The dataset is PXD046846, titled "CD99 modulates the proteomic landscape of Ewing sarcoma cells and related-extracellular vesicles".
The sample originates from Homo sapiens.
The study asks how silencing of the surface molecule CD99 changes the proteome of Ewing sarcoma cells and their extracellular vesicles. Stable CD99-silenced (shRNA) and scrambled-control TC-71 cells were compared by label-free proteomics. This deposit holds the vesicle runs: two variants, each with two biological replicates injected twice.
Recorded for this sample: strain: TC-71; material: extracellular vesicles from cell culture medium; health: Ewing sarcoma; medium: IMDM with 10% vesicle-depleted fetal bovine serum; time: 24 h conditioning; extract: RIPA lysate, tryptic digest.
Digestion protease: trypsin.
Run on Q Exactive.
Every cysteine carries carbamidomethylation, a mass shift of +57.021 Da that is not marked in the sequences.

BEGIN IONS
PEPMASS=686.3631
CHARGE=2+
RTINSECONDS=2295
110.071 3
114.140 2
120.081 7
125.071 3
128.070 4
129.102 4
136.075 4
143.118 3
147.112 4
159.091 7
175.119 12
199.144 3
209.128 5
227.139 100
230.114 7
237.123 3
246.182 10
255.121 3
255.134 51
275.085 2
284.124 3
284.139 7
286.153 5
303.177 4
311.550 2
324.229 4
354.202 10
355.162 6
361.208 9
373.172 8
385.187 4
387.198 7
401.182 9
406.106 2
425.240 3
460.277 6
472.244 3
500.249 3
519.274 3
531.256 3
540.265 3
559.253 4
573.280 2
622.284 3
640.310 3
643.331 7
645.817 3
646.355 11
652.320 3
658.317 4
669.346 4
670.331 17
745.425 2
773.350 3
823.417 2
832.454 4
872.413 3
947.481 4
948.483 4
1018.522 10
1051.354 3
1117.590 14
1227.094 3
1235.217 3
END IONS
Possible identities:
* [Delta:H(2)C(2)]-EVVADSVWVDVK (90%)
Precursor error: +2.5 ppm; Cleavages seen: 10 of 11; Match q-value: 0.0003; Order not fixed by the main ion series: E1-V2
Interpreted peaks: a1 128.070, y1-H2O 129.102, y1 147.112, Imm-W 159.091, internal-VV 199.144, a2 227.139, b2-H2O 237.123, y2 246.182, b2 255.134, internal-VW 286.153, b3 354.202, y3 361.208, internal-VADS 373.172, internal-WVD 401.182, b4 425.240, y4 460.277, internal-VWVD 500.249, b5 540.265, y5 646.355, y6 745.425, y7 832.454, y8 947.481, y8 isotope 948.483, y9 1018.522, y10 1117.590